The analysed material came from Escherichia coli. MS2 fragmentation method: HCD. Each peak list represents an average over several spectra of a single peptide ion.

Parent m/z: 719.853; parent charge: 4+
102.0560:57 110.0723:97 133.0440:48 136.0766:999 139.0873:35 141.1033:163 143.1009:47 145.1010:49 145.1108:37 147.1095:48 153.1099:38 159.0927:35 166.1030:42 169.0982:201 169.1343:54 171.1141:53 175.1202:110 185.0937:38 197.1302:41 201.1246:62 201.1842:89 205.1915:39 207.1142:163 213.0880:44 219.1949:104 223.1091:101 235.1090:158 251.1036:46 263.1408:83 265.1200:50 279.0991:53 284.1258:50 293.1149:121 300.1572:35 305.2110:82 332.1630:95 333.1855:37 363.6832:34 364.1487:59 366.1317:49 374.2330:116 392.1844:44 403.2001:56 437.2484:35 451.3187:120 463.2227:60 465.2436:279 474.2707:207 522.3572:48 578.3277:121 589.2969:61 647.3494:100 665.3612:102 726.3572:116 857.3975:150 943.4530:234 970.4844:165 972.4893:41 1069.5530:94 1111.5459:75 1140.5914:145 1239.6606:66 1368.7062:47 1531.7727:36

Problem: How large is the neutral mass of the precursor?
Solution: Take the m/z, subtract 1.00728, multiply what remains by 4, and you get 2875.383 Da.

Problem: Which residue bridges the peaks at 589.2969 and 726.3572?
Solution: The two peaks differ by 137.0603; this matches histidine (H), residue mass 137.0589.

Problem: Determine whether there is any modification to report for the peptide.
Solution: Yes, it carries an iTRAQ 8-plex tag on the N-terminus and carbamidomethylation on C1.

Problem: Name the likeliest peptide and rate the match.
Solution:
1. [iTRAQ8plex]-C[Carbamidomethyl]ISYDPAYAYEVAVIMHDGLER | 99%

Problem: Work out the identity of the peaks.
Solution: 136.0766 immonium Y, 465.2436 b1, 943.4530 b5, 474.2707 y4, 169.0982 int. PA, 970.4844 y8, 141.1033 int. PA-CO, 207.1142 int. AY-CO, 235.1090 int. AY, 857.3975 y7, 1140.5914 y10, 293.1149 int. YE, 578.3277 b2, 726.3572 y6, 175.1202 y1, 665.3612 b3, 223.1091 int. SY-CO, 647.3494 b3-H2O, 110.0723 immonium H, 332.1630 int. PAY, 1069.5530 y9, 305.2110 intact tag, 1111.5459 b7, 1239.6606 y11, 201.1246 int. IS, 589.2969 y5, 463.2227 int. AYEV, 364.1487 int. AYE, 102.0560 immonium E, 403.2001 int. PAYA, 171.1141 int. VA, 279.0991 int. YD, 265.1200 int. YE-CO, 284.1258 int. DPA, 366.1317 int. SYD, 133.0440 immonium C(cam), 1368.7062 y12, 251.1036 int. SY, 213.0880 int. DP, 392.1844 int. YEV, 185.0937 int. DP-CO, 1531.7727 y13, 437.2484 a1, 300.1572 int. EVA, 363.6832 y6^2+